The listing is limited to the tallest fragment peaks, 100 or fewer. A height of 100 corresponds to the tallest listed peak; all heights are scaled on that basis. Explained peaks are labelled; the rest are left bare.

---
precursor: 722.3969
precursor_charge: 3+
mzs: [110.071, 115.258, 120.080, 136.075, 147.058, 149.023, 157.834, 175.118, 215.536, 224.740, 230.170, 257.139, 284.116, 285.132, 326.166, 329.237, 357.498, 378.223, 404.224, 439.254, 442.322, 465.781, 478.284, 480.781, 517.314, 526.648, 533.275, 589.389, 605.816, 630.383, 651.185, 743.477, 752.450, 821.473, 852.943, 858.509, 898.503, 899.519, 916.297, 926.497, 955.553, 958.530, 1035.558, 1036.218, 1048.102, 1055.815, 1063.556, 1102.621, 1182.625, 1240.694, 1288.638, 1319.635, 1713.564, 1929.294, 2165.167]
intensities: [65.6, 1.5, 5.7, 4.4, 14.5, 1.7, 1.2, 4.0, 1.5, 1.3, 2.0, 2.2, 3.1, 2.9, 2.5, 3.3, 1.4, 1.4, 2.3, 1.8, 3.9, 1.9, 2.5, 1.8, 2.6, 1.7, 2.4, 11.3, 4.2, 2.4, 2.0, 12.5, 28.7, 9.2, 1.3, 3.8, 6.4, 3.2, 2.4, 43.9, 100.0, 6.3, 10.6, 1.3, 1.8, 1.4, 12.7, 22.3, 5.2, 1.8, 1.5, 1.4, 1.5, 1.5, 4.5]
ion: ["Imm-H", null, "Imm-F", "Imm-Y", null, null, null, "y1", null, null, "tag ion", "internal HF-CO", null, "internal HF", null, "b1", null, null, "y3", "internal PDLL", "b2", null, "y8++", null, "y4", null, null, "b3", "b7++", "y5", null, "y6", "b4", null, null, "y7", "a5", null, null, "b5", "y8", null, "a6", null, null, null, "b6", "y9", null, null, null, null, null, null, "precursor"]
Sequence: (tmt)-VLFYC(pam)HFPDLLLTQR
Conf.: 99%
Modifications: a TMT 6/10/11-plex tag on the N-terminus and propionamide on C5
Bonds covered: 13 of 14
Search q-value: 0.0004
Precursor neutral mass: 2164.169 Da

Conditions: organism=Mus musculus. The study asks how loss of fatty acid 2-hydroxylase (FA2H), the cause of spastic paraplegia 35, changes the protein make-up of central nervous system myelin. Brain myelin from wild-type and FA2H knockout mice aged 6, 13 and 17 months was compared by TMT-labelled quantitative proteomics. Recorded for this sample: material: brain myelin; mixed conditions: wild type and FA2H knockout at 6, 13 and 17 months. Digest: trypsin. Mass spectrometer used: LTQ Orbitrap Velos. Charge deconvolution was applied to those fragments whose charge was readable.